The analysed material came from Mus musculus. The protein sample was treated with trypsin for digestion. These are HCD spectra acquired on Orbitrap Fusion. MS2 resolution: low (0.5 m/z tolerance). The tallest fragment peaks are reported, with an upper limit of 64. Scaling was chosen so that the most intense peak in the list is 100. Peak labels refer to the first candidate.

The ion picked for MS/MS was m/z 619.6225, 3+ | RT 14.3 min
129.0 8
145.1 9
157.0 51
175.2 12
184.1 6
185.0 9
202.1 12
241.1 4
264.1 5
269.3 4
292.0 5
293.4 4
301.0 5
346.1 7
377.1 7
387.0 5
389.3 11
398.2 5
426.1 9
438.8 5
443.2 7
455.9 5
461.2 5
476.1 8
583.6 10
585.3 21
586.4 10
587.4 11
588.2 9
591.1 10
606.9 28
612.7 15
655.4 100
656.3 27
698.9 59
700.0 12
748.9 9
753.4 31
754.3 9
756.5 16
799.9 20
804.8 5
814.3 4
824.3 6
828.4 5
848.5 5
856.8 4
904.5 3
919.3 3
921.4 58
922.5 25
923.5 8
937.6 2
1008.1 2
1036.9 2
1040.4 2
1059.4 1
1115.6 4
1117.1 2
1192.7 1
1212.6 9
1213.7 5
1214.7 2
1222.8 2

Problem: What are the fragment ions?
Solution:
175.2 → y1
585.3 → y5
293.4 → y5(2+)
656.3 → y6
753.4 → y7
377.1 → y7(2+)
824.3 → y8
921.4 → y9
1115.6 → y11
1212.6 → y12
606.9 → y12(2+)
655.4 → y13(2+)
698.9 → y14(2+)
756.5 → y15(2+)
799.9 → y16(2+)
856.8 → y17(2+)
145.1 → b2
346.1 → b4
461.2 → b5
157.0 → y1-18
904.5 → y9-17
241.1 → b3-18
443.2 → b5-18
586.4 → y5 M+1
754.3 → y7 M+1
922.5 → y9 M+1
1213.7 → y12 M+1

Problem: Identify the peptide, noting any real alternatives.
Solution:
* GSNSDSPPGHPAPAPSPER, confident

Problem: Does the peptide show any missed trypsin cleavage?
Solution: There are none.

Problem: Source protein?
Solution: Ankyrin repeat domain-containing protein 63 (Ankrd63, A2ARS0), residues 188 to 206.

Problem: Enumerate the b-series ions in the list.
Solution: b2, b4 and b5.